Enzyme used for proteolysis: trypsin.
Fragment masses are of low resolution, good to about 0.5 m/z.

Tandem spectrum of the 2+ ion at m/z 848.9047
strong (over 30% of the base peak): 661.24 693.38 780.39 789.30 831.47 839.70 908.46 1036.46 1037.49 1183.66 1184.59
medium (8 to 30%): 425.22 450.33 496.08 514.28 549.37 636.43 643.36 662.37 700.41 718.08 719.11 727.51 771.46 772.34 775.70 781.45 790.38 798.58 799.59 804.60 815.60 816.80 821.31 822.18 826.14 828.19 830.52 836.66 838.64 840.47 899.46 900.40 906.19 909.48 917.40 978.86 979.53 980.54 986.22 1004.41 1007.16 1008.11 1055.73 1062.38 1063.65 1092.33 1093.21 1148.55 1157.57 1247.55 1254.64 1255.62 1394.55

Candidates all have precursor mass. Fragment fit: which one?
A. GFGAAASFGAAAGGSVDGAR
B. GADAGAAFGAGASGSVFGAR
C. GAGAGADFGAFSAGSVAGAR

Candidate B. Matched b and y fragment ions: 8 for A, 20 for B and 2 for C.

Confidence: very strong
Interpreted peaks:
mz,ion
450.33,y4+
549.37,y5+
636.43,y6+
693.38,y7+
780.39,y8+
908.46,y10+
979.53,y11+
1036.46,y12+
1183.66,y13+
1254.64,y14+
727.51,y17++
514.28,b7+
661.24,b8+
789.30,b10+
917.40,b12+
1004.41,b13+
1148.55,b15+
1247.55,b16+
1394.55,b17+
425.22,b6-H2O+
643.36,b8-H2O+
899.46,b12-H2O+
839.70,prec-H2O++
662.37,b8+ M+1
781.45,y8+ M+1
790.38,b10+ M+1
900.40,b12-H2O+ M+1
909.48,y10+ M+1
980.54,y11+ M+1
1037.49,y12+ M+1
1184.59,y13+ M+1
1255.62,y14+ M+1